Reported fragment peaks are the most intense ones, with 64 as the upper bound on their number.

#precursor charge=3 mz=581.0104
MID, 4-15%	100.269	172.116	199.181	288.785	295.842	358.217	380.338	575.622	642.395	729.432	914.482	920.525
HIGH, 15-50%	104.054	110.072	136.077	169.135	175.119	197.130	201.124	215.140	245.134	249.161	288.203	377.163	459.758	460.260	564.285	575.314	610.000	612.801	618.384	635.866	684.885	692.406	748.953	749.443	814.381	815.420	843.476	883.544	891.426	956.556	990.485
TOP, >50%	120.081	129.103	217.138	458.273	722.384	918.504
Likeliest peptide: MLIIGEKLNSAIPSVR
Confidence: 0.99
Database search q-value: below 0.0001
Protein's organism: Acididesulfobacillus acetoxydans
Neutral mass: 1740.009 Da
Stretches of unproven order: M1-L2, G5-K7, A11-I12, P13-V15
Interpreted peaks:
175.119 y1 +R
458.273 y4 +PSV
642.395 y6 +AI
729.432 y7 +S
843.476 y8 +N
956.556 y9 +L
635.866 y12++ +GEK
692.406 y13++ +I
748.953 y14++ +I
245.134 b2 +ML
358.217 b3 +I
217.138 a2
104.054 imm M

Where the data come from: organism=Acididesulfobacillus acetoxydans. Protease for the digest: trypsin. Peptides were fragmented with HCD and the spectra were recorded on Orbitrap Exploris 480.